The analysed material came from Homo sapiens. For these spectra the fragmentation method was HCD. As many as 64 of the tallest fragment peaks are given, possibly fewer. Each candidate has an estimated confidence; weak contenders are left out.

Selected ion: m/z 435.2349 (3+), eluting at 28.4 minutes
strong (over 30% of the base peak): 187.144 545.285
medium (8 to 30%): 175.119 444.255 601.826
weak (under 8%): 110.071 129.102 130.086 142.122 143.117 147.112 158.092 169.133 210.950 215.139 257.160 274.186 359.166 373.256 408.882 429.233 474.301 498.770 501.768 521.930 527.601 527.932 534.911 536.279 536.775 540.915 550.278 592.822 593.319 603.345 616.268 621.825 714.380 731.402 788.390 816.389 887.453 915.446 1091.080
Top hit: TLSDRQETVVR
Posterior probability: 0.99
Mods: none
Molecular formula: C53H94N18O20
Theoretical neutral mass: 1302.6892 Da
Precursor error: -4.8 ppm
Matched intensity: 84%
Species: Homo sapiens
Precursor neutral mass: 1302.683 Da
Fragment annotation: 158.09 is y1-NH3; 175.12 is y1; 187.14 is a2; 215.14 is b2; 257.16 is y2-NH3; 274.19 is y2; 359.17 is SDR internal; 373.26 is y3; 429.23 is precursor-H2O^3+; 444.26 is y7^2+; 474.30 is y4; 501.77 is y8^2+; 536.28 is y9-H2O^2+; 536.78 is y9-NH3^2+; 545.29 is y9^2+; 592.82 is y10-H2O^2+; 593.32 is y10-NH3^2+; 601.83 is y10^2+; 603.35 is y5; 714.38 is y6-NH3; 731.40 is y6